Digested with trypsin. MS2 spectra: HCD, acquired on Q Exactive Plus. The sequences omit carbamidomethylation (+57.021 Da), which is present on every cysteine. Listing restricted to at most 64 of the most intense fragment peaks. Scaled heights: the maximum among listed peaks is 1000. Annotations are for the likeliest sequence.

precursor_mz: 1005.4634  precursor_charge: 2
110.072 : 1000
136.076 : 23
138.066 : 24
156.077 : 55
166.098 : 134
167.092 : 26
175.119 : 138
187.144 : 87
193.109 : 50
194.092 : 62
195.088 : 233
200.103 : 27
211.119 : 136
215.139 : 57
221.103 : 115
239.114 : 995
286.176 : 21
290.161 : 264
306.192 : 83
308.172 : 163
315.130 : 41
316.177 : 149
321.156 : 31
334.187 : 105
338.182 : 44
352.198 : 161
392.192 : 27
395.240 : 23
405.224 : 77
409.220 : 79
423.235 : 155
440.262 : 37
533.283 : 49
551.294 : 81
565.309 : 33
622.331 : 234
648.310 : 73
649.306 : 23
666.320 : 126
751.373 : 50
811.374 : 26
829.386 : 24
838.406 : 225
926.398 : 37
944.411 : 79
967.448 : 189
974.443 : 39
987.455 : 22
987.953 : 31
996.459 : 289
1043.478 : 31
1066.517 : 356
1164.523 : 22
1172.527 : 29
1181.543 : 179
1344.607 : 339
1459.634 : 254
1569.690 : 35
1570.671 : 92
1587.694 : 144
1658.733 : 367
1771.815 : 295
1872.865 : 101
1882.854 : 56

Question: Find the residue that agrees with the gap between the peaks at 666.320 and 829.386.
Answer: With a residue mass of 163.063, tyrosine (Y) matches the gap of 163.066.

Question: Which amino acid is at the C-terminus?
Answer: R (arginine).

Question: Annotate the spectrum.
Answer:
y1+ +R	175.119
y2+ +Y	338.182
y3+ +A	409.220
y5+ +GV	565.309
y6+ +G	622.331
y7+ +E	751.373
y8+ +S	838.406
y9+ +E	967.448
y10+ +V	1066.517
y11+ +D	1181.543
y12+ +Y	1344.607
y13+ +D	1459.634
y14+ +Q	1587.694
y15+ +A	1658.733
y16+ +I	1771.815
y17+ +T	1872.865
b2+ +HT	239.114
b3+ +I	352.198
b4+ +A	423.235
b5+ +Q	551.294
b6+ +D	666.320
b7+ +Y	829.386
b8+ +D	944.411
b9+ +V	1043.478
b10+ +E	1172.527
y2-NH3+	321.156
y3-NH3+	392.192
y11-NH3+	1164.523
y14-H2O+	1569.690
y14-NH3+	1570.671
b2-H2O+	221.103
b3-H2O+	334.187
b4-H2O+	405.224
b5-H2O+	533.283
b6-H2O+	648.310
b7-H2O+	811.374
b8-H2O+	926.398
a2+	211.119
a4+	395.240
precursor-H2O++	996.459
internal TI-CO	187.144
internal AQ	200.103
internal TI	215.139
internal TIA	286.176
internal AQD	315.130
imm H	110.072
imm Y	136.076

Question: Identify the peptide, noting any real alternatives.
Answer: {"HTIAQDYDVESEGGVAYR": "99%"}

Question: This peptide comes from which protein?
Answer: Thioredoxin peroxidase (A1356_14635, A0A291IQ04, Methylomonas koyamae), residues 109 to 126; the same sequence is also encoded elsewhere (other genes: 1).

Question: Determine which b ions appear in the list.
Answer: b2, b3, b4, b5, b6, b7, b8, b9 and b10.